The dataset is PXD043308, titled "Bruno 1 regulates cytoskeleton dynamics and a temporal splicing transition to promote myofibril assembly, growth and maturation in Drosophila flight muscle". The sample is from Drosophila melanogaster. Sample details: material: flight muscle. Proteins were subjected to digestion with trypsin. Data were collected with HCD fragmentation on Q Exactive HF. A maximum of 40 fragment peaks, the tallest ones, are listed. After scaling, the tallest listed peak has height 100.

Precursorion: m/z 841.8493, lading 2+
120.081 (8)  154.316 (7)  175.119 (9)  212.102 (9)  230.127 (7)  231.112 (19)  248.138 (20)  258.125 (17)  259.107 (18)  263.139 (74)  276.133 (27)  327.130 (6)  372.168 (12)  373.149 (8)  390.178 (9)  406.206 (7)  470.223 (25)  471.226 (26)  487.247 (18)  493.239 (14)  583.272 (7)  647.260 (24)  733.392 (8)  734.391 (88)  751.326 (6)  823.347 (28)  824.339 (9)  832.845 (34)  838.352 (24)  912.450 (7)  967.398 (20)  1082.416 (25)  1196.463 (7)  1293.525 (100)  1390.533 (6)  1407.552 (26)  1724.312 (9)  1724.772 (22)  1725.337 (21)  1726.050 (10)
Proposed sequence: QFNPNDESEESSSGR (prob. 99%)
Chemical formula: C66H99N21O31 | Precursor error: +1.5 ppm | Matched intensity: 54% | Cleavages seen: 10 of 14 | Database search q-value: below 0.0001 | From protein: Battenin (Cln3, Q8SXL8) | Organism: Drosophila melanogaster | Neutral mass: 1681.684 Da | Residues the ladder does not order: Q1-F2, S12-G14
Explained peaks:
ion	m/z
Imm-F	120.081
y1+	175.119
int. NP	212.102
a2+	248.138
b2-H2O+	258.125
b2-NH3+	259.107
b2+	276.133
int. PND	327.130
b3-H2O+	372.168
b3-NH3+	373.149
b3+	390.178
y4+	406.206
y5+	493.239
b5-H2O+	583.272
y12++	647.260
y7+	751.326
prec-H2O++	832.845
y8+	838.352
y9+	967.398
y10+	1082.416
y11+	1196.463
y12+	1293.525
y13-NH3+	1390.533
y13+	1407.552